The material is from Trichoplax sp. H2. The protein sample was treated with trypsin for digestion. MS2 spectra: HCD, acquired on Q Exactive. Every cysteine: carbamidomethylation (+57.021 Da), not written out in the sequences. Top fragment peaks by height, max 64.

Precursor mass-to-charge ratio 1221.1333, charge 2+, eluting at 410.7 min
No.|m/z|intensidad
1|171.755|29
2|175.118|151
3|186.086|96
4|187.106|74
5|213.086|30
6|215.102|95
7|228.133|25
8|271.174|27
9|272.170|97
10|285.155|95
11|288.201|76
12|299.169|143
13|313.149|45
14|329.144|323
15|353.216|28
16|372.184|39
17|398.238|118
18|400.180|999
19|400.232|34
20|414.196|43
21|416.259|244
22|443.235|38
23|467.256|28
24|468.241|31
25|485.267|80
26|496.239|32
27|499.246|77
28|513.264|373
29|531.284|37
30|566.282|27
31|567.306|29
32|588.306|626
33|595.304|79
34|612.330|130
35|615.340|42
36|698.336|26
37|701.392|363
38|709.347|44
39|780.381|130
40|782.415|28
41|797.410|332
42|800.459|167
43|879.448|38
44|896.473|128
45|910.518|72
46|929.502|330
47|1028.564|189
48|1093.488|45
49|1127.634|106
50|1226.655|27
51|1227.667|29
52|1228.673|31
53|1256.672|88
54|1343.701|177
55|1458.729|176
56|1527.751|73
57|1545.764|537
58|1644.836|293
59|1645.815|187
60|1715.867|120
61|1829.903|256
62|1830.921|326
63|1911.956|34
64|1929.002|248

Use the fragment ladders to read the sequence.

The precursor at m/z 1221.1333 with charge 2+ has a neutral mass of 2440.252 Da.

Here is the y series, read from the C-terminus and starting from water plus a proton (19.018):
y1 175.118: +156.100 = R
y2 288.201: +113.083 = L/I
y3 416.259: +128.058 = Q
y4 531.284: +115.025 = D
y5 588.306: +57.022 = G
y6 701.392: +113.086 = L/I
y7 800.459: +99.067 = V
y8 929.502: +129.043 = E
y9 1028.564: +99.062 = V
y10 1127.634: +99.070 = V
y11 1256.672: +129.038 = E
y12 1343.701: +87.029 = S
y13 1458.729: +115.028 = D
y14 1545.764: +87.035 = S
y15 1644.836: +99.072 = V
y16 1715.867: +71.031 = A
y17 1829.903: +114.036 = N
Delta mass, final y ion to intact peptide (MH+): 611.36 = a gap, not read here

b-ion ladder, read starting at the N-terminus, from a single proton (1.007):
b2 215.102: +214.095 = tentatively D + V, order unknown
b3 329.144: +114.042 = N
b4 400.180: +71.036 = A
b5 513.264: +113.084 = L/I
b6 612.330: +99.066 = V
b8 797.410: +185.080 = tentatively A + N, or G + Q, order unknown
b9 896.473: +99.063 = V

So far the sequence reads [gap 214.095]NALVNAVSDSEVVEVLGDQLR, with masses in place of the unread parts. Leu and Ile weigh the same, so both are written L.

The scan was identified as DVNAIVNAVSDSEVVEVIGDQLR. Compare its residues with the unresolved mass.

DV accounts for the 214.095 gap (calc. 214.095).
Calculated mass 2440.245 Da; observed 2440.252 Da.

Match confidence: 99%
Annotated peaks:
- y1, 175.118
- internal NA, 186.086
- a2, 187.106
- b2, 215.102
- y2-NH3, 271.174
- internal VNA, 285.155
- y2, 288.201
- internal NAI, 299.169
- b3, 329.144
- a4, 372.184
- internal VNAI, 398.238
- b4, 400.180
- internal IGDQ, 414.196
- y3, 416.259
- a5, 485.267
- b5-NH3, 496.239
- b5, 513.264
- y4, 531.284
- y5, 588.306
- b6-NH3, 595.304
- b6, 612.330
- y6, 701.392
- b7-NH3, 709.347
- b8-NH3, 780.381
- b8, 797.410
- y7, 800.459
- b9-NH3, 879.448
- b9, 896.473
- y8, 929.502
- y9, 1028.564
- y10, 1127.634
- y11, 1256.672
- y12, 1343.701
- y13, 1458.729
- y14-H2O, 1527.751
- y14, 1545.764
- y15, 1644.836
- y16, 1715.867
- y17, 1829.903
- y17 isotope, 1830.921
- y18-NH3, 1911.956
- y18, 1929.002